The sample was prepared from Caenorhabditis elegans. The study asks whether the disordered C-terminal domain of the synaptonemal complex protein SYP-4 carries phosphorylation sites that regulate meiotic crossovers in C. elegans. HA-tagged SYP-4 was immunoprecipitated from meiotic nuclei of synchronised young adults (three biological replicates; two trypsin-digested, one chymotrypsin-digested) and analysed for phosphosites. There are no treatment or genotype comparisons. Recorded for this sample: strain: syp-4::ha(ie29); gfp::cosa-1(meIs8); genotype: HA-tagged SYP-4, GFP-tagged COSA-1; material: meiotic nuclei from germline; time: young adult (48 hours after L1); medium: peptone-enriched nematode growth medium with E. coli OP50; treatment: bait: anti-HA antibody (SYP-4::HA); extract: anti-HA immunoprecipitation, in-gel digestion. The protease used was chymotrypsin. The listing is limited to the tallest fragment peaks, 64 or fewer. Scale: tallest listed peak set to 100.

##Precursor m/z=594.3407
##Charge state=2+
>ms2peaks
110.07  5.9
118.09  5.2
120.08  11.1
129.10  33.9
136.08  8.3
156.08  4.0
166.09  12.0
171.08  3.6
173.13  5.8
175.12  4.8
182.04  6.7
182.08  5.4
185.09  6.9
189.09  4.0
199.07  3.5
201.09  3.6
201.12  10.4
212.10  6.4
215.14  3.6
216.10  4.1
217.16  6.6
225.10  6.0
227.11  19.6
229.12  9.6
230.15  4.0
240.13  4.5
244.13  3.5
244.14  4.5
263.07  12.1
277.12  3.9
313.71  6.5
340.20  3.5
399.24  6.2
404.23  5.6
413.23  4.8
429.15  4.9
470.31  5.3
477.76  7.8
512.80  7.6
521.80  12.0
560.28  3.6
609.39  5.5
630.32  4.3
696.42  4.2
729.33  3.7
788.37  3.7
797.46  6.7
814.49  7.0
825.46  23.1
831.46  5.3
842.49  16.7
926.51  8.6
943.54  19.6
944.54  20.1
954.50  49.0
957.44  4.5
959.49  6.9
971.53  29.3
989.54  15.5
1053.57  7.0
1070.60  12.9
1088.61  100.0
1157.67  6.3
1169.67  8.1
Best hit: SRIIRSEEVV 99%
Modified residues: none | Chemical formula: C50H90N16O17 | Precursor mass error: -0.1 ppm | Explained intensity: 40% | Bond coverage: 7 of 9 | Order not shown by the fragments: S1-R2, S6-E7
Ions assigned: 118.09 (y1); 217.16 (y2); 227.11 (b2-17); 244.14 (b2); 313.71 (b5^2+); 340.20 (b3-17); 413.23 (b7-17^2+); 470.31 (b4); 477.76 (b8-17^2+); 609.39 (b5-17); 696.42 (b6-17); 814.49 (a7); 825.46 (b7-17); 831.46 (y7); 842.49 (b7); 943.54 (a8); 944.54 (y8); 954.50 (b8-17); 971.53 (b8); 1053.57 (b9-17); 1070.60 (b9)